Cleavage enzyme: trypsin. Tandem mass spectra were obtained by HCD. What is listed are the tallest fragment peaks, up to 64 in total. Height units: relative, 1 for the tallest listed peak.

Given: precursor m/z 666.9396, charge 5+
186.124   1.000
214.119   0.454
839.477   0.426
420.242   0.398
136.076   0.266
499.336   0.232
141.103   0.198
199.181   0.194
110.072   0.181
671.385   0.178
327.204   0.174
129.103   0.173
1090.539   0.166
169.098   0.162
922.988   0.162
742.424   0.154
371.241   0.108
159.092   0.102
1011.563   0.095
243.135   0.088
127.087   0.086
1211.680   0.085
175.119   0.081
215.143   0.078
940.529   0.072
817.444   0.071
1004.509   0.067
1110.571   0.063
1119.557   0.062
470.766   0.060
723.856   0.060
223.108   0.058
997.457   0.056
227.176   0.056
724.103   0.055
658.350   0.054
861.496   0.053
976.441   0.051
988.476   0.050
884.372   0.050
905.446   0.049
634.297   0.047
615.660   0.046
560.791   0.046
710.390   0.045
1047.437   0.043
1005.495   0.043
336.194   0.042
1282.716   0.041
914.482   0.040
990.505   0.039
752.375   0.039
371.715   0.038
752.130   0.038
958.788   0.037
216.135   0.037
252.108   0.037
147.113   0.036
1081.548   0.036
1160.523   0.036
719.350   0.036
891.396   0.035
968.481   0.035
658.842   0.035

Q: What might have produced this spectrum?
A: NVIIWGNHSSSQYPDVNHATVATPAGDKPVR - near certain

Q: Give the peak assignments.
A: 110.072 -> immonium H, 136.076 -> immonium Y, 141.103 -> int. PA-CO, 159.092 -> immonium W, 169.098 -> int. PA, 175.119 -> y1, 186.124 -> y3++, 199.181 -> int. II-CO, 214.119 -> b2, 227.176 -> int. II, 252.108 -> int. NH, 327.204 -> b3, 336.194 -> y6++, 371.241 -> y3, 371.715 -> y7++, 420.242 -> y8++, 470.766 -> y9++, 499.336 -> y4, 615.660 -> y18+++, 634.297 -> int. PDVNHA, 671.385 -> y6, 710.390 -> y14++, 742.424 -> y7, 839.477 -> y8, 914.482 -> y18-NH3++, 922.988 -> y18++, 940.529 -> y9, 1011.563 -> y10, 1090.539 -> b10-H2O, 1211.680 -> y12, 1282.716 -> y13

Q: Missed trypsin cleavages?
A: No missed cleavages.